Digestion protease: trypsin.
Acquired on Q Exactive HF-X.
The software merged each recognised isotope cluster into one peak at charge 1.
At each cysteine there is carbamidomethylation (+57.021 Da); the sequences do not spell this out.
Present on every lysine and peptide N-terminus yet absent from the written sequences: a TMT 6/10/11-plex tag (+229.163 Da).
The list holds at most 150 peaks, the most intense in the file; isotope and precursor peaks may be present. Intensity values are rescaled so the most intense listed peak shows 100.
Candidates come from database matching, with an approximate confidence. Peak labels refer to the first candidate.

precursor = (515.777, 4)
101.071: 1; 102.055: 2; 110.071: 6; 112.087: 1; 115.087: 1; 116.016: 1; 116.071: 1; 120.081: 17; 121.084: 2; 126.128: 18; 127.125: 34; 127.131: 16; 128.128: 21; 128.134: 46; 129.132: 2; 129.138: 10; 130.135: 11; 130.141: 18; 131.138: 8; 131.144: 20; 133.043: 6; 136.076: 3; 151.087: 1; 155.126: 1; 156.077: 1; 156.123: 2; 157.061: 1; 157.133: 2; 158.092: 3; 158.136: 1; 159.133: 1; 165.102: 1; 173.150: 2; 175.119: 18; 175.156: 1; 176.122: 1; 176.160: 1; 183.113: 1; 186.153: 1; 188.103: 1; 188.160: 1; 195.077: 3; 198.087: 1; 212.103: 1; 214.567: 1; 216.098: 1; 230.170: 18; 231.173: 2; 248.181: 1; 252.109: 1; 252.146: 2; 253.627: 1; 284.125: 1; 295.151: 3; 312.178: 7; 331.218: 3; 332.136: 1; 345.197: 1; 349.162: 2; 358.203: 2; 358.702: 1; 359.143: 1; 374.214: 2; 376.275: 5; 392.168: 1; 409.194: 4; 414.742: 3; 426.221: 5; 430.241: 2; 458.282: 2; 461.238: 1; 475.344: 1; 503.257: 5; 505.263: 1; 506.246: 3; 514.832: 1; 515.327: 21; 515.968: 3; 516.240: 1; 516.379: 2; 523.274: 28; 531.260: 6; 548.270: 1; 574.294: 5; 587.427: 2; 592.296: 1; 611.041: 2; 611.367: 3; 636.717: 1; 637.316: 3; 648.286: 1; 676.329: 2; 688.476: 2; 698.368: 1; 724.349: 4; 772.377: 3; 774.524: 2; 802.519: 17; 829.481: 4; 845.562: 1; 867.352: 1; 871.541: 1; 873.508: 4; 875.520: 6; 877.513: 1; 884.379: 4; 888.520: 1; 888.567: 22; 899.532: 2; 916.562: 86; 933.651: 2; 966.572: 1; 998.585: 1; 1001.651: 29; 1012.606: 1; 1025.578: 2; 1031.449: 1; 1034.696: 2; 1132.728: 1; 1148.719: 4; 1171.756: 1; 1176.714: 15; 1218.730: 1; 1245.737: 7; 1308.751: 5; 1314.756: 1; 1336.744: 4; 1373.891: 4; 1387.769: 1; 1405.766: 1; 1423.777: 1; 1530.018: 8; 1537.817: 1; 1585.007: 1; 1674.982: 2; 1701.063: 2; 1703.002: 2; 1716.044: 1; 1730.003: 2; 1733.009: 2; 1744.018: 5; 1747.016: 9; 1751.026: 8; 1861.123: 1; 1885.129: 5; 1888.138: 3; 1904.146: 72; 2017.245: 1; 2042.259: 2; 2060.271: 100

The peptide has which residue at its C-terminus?
R, arginine.

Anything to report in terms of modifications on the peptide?
None to report.

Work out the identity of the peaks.
y1 at 175.119, y2 at 312.178, y3 at 426.221, y4 at 523.274, y5 at 637.316, y6 at 724.349, y7 at 884.379, y8 at 1031.449, b1 at 587.427, b2 at 688.476, b3 at 802.519, b4 at 916.562, b6 at 1176.714, b7 at 1336.744, b8 at 1423.777, b9 at 1537.817, y1-17 at 158.092, y2-17 at 295.151, y3-17 at 409.194, y4-18 at 505.263, y4-17 at 506.246, y4-17^2 at 253.627, y7-17 at 867.352, b4-17 at 899.532, b8-18 at 1405.766, a3 at 774.524, a4 at 888.567, a6 at 1148.719, a7 at 1308.751, int PNH at 349.162, immonium H at 110.071, immonium R-17 at 112.087, immonium F at 120.081, immonium C(cam) at 133.043, intact tag at 230.170, reporter at 126.128, reporter at 127.125, reporter at 127.131, reporter at 128.128, reporter at 128.134, reporter at 129.132, reporter at 129.138, reporter at 130.135, reporter at 130.141, reporter at 131.138, reporter at 131.144, immonium F 13C at 121.084, y1 13C at 176.122, intact tag 13C at 231.173

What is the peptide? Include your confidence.
KTNNIFCSNPNHR
Conf.: confident

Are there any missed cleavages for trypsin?
Total missed: 1 (after K1).

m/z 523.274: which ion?
m/z 523.274 is y4: the last 4 residues (PNHR), charge 1+.

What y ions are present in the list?
y1, y2, y3, y4, y5, y6, y7 and y8.